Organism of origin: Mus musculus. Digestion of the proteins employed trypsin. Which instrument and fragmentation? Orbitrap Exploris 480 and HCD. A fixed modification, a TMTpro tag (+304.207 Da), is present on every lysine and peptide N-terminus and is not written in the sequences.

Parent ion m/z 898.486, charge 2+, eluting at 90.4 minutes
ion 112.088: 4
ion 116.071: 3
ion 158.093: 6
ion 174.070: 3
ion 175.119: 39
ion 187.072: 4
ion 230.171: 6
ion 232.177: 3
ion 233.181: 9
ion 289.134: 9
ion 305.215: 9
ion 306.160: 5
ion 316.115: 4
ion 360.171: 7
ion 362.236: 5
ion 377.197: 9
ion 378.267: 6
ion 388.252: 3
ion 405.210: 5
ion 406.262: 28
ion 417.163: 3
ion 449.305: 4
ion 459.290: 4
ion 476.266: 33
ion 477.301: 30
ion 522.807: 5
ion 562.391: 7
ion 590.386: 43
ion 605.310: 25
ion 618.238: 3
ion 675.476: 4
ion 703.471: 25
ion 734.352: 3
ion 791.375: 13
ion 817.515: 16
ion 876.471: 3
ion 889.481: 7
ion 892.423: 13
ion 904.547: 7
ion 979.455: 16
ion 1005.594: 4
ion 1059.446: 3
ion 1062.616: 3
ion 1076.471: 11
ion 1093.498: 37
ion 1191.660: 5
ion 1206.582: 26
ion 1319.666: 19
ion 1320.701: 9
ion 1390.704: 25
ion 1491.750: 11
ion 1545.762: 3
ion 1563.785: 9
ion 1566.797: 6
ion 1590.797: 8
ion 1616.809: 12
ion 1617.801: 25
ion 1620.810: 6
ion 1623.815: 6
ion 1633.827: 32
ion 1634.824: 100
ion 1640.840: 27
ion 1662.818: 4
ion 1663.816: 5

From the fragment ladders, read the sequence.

At charge 2+, a precursor m/z of 898.486 gives a neutral mass of 1794.957 Da.

Take water plus a proton (19.018) as the start and read the y series from the C-terminus:
y1 175.119: +156.101 = R
y2 306.160: +131.041 = M
y3 377.197: +71.037 = A
y4 476.266: +99.069 = V
y5 605.310: +129.044 = E
y6 734.352: +129.042 = E
y7 791.375: +57.023 = G
y8 892.423: +101.048 = T
y9 979.455: +87.032 = S
y10 1093.498: +114.043 = N
y11 1206.582: +113.084 = L/I
y12 1319.666: +113.084 = L/I
y13 1390.704: +71.038 = A
What remains between the final y ion and the whole peptide (MH+)? 405.26 = T with the terminal +304.21

b series, N-terminal end first, starting from the mass of a proton (1.007):
b1 406.262: +405.255 = T with the terminal +304.21
b2 477.301: +71.039 = A
b3 590.386: +113.085 = L/I
b4 703.471: +113.085 = L/I
b5 817.515: +114.044 = N
b6 904.547: +87.032 = S
b7 1005.594: +101.047 = T
b8 1062.616: +57.022 = G
b9 1191.660: +129.044 = E
b10 1320.701: +129.041 = E

The spectrum matches TALINSTGEEVAMR, whose calculated mass is 1794.947 Da. The steps do not tell L from I, so the letters chosen there are not shown by the ladders.

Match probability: 99%
Explained peaks:
| m/z | ion |
|---|---|
| 112.088 | imm R-NH3 |
| 158.093 | y1-NH3 |
| 175.119 | y1 |
| 187.072 | int GE |
| 289.134 | y2-NH3 |
| 305.215 | intact tag |
| 306.160 | y2 |
| 316.115 | int GEE |
| 360.171 | y3-NH3 |
| 377.197 | y3 |
| 378.267 | a1 |
| 406.262 | b1 |
| 417.163 | int TGEE |
| 449.305 | a2 |
| 459.290 | b2-H2O |
| 476.266 | y4 |
| 477.301 | b2 |
| 562.391 | a3 |
| 590.386 | b3 |
| 605.310 | y5 |
| 675.476 | a4 |
| 703.471 | b4 |
| 734.352 | y6 |
| 791.375 | y7 |
| 817.515 | b5 |
| 889.481 | precursor-H2O++ |
| 892.423 | y8 |
| 904.547 | b6 |
| 979.455 | y9 |
| 1005.594 | b7 |
| 1062.616 | b8 |
| 1076.471 | y10-NH3 |
| 1093.498 | y10 |
| 1191.660 | b9 |
| 1206.582 | y11 |
| 1319.666 | y12 |
| 1320.701 | b10 |
| 1390.704 | y13 |